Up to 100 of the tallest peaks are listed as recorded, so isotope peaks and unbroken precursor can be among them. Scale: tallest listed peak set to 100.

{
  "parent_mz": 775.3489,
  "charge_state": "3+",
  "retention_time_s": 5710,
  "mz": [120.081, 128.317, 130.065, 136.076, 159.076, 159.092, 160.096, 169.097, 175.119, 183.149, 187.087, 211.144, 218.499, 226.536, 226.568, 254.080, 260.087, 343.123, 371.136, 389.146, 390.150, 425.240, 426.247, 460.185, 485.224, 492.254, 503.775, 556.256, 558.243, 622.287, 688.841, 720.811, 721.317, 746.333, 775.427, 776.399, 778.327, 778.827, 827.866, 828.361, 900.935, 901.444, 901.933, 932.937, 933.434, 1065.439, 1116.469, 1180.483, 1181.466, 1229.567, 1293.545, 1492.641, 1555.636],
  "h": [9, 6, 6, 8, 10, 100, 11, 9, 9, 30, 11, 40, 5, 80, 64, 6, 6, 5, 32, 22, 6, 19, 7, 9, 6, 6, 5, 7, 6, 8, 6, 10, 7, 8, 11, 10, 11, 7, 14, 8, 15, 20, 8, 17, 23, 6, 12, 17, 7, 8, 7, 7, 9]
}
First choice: DSWAPIVDFIDDQHEAYM[Oxidation]R [0.99]
Theoretical neutral mass: 2323.0215 Da; Bond coverage: 11 of 18; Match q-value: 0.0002; Order not fixed by the main ion series: D1-W3, P5-I6, D12-E15, Y17-M18
Interpreted peaks: 120.081 immonium F, 136.076 immonium Y, 159.092 immonium W, 160.096 immonium W isotope, 169.097 int AP, 175.119 y1, 183.149 int PI-CO, 211.144 int PI, 371.136 b3-H2O, 389.146 b3, 390.150 b3 isotope, 425.240 int PIVD, 426.247 int PIVD isotope, 460.185 b4, 485.224 y3, 492.254 y4-CH4SO, 556.256 y4, 720.811 y11++, 721.317 y11++ isotope, 746.333 y12-CH4SO++, 778.327 y12++, 778.827 y12++ isotope, 827.866 y13++, 828.361 y13++ isotope, 900.935 y15-CH4SO++, 901.444 y15-CH4SO++ isotope, 932.937 y15++, 933.434 y15++ isotope, 1065.439 y8, 1116.469 y9-CH4SO, 1180.483 y9, 1293.545 y10, 1555.636 y12

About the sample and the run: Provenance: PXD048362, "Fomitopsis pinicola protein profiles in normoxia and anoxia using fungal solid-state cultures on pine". Sample organism: Fomitopsis pinicola. Enzyme used for proteolysis: trypsin. These spectra were measured on Orbitrap Exploris 480.